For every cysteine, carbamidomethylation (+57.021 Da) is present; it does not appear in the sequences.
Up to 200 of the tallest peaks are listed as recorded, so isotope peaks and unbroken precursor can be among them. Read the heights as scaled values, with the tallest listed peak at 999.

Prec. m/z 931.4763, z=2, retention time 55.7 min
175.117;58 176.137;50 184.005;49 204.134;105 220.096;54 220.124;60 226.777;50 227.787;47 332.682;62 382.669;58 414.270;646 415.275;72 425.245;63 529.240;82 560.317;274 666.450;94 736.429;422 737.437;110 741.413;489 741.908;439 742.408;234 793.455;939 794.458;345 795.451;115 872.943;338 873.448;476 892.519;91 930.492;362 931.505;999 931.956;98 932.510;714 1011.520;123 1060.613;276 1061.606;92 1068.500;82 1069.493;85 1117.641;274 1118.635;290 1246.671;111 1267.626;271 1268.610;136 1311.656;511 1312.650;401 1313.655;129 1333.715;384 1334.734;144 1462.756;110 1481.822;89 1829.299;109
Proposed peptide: AAAGQESEGPAVGPPQPLGK with an M+1 precursor (90%)
Elemental formula: C80H129N23O28
Monoisotopic mass: 1859.9377 Da
Explained intensity: 37%
Protein match: AT-rich interactive domain-containing protein 1A (ARID1A, O14497)
Location: 52-71
Precursor neutral mass: 1860.938 Da (M+1 peak)
Order not fixed by the main ion series: A1-Q5, P10-A11, P14-Q16, P17-L18, G19-K20
Assignments: 204.134 -> y2, 414.270 -> y4, 415.275 -> y4 isotope, 736.429 -> y7, 737.437 -> y7 isotope, 793.455 -> y8, 794.458 -> y8 isotope, 892.519 -> y9, 1060.613 -> y11, 1068.500 -> b12, 1117.641 -> y12, 1118.635 -> y12 isotope, 1246.671 -> y13, 1333.715 -> y14, 1462.756 -> y15

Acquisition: Organism: Homo sapiens. Sample conditions: strain: NB4; material: cells; medium: RPMI-1640; method: label-free nanoLC-MS/MS, Q Exactive, Top10 HCD. The proteins were cleaved with trypsin. The data were collected using HCD fragmentation.